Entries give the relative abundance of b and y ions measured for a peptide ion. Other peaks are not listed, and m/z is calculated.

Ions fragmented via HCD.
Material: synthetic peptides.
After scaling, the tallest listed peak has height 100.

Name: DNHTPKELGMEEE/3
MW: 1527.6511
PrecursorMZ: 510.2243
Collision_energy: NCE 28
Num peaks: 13
148.060 100 y1
277.103 7 y2
367.136 6 b3
411.691 2 b7(2+)
468.184 17 b4
496.743 13 b9(2+)
562.264 19 b10(2+)
626.785 30 b11(2+)
691.306 16 b12(2+)
822.374 3 b7
935.458 3 b8
992.480 2 b9
1123.520 2 b10

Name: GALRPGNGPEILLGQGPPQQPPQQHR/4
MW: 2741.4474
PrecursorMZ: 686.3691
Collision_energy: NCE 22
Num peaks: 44
175.119 1 y1
312.178 1 y2
362.198 1 b8(2+)
381.704 3 y6(2+)
398.251 3 b4
410.725 1 b9(2+)
445.733 1 y7(2+)
466.573 1 y12(3+)
475.246 7 b10(2+)
485.580 1 y13(3+)
523.274 7 y14(3+)
531.788 27 b11(2+)
558.289 1 y9(2+)
560.969 3 y15(3+)
588.330 48 b12(2+)
598.664 1 y16(3+)
606.815 29 y10(2+)
635.326 33 y11(2+)
644.872 37 b13(2+)
666.368 2 b7
673.383 13 b14(2+)
674.029 2 y18(3+)
693.036 1 y19(3+)
699.355 14 y12(2+)
723.390 2 b8
727.866 100 y13(2+)
737.412 9 b15(2+)
762.401 7 y6
765.923 12 b16(2+)
782.409 1 y22(3+)
784.408 42 y14(2+)
834.442 1 y23(3+)
840.950 13 y15(2+)
872.137 1 y24(3+)
890.459 1 y7
897.492 3 y16(2+)
949.485 6 b10
962.013 1 y17(2+)
991.034 1 b20(2+)
1062.569 7 b11
1115.570 1 y9
1175.653 6 b12
1288.737 1 b13
1345.759 1 b14

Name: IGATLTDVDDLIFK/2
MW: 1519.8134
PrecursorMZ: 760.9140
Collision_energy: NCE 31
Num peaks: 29
147.113 10 y1
171.113 47 b2
242.150 32 b3
294.181 37 y2
343.198 50 b4
407.265 16 y3
456.282 10 b5
520.349 14 y4
533.277 2 y9(2+)
557.329 3 b6
589.819 3 y10(2+)
635.376 11 y5
640.343 3 y11(2+)
672.356 4 b7
675.861 1 y12(2+)
704.372 1 y13(2+)
750.403 19 y6
771.425 1 b8
849.472 18 y7
886.452 2 b9
964.499 43 y8
1001.479 3 b10
1065.546 100 y9
1114.563 2 b11
1178.630 32 y10
1227.647 1 b12
1279.678 18 y11
1350.715 5 y12
1407.737 13 y13

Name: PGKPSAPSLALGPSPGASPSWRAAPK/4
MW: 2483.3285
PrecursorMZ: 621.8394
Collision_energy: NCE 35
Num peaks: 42
147.113 12 y1
155.081 21 b2
244.166 34 y2
283.176 17 b3
315.203 2 y3
318.179 2 b7(2+)
361.695 4 b8(2+)
380.229 2 b4
386.240 1 y4
408.230 2 y7(2+)
408.888 19 y12(3+)
418.237 13 b9(2+)
437.898 2 y13(3+)
453.756 17 b10(2+)
456.756 5 y8(2+)
470.249 6 y14(3+)
500.272 5 y9(2+)
510.298 2 b11(2+)
535.791 5 y10(2+)
538.298 13 b6
538.809 2 b12(2+)
550.630 2 y17(3+)
564.301 11 y11(2+)
612.828 100 y12(2+)
635.351 2 b7
656.344 14 y13(2+)
704.870 21 y14(2+)
722.383 6 b8
733.381 31 y15(2+)
789.923 7 y16(2+)
815.452 2 y7
825.442 5 y17(2+)
835.467 7 b9
906.504 16 b10
912.505 21 y8
999.537 11 y9
1019.588 3 b11
1070.574 3 y10
1076.610 4 b12
1127.596 8 y11
1224.648 10 y12
1311.680 3 y13

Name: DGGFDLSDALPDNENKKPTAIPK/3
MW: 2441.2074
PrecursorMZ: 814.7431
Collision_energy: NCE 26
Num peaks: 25
147.113 4 y1
173.056 4 b2
230.077 17 b3
244.166 40 y2
377.146 15 b4
492.173 24 b5
620.356 9 y11(2+)
626.387 7 y6
677.870 4 y12(2+)
692.289 6 b7
726.396 100 y13(2+)
754.482 3 y7
782.938 24 y14(2+)
807.316 4 b8
818.457 25 y15(2+)
875.970 37 y16(2+)
878.353 7 b9
919.486 97 y17(2+)
976.028 31 y18(2+)
991.437 10 b10
1033.542 48 y19(2+)
1100.032 39 b21(2+)
1107.076 5 y20(2+)
1135.587 4 y21(2+)
1451.785 10 y13

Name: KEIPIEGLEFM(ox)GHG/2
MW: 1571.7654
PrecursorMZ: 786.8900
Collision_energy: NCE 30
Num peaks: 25
213.098 14 y2
258.145 20 b2
270.120 12 y3
371.229 100 b3
417.155 8 y4
468.282 5 b4
564.224 14 y5
581.366 6 b5
601.779 21 y11(2+)
658.321 12 y12(2+)
693.266 8 y6
710.408 7 b6
749.374 4 b13(2+)
767.430 2 b7
806.350 3 y7
863.372 19 y8
880.514 2 b8
992.414 16 y9
1009.556 3 b9
1105.498 6 y10
1156.625 2 b10
1202.551 71 y11
1303.660 2 b11
1315.635 5 y12
1360.682 1 b12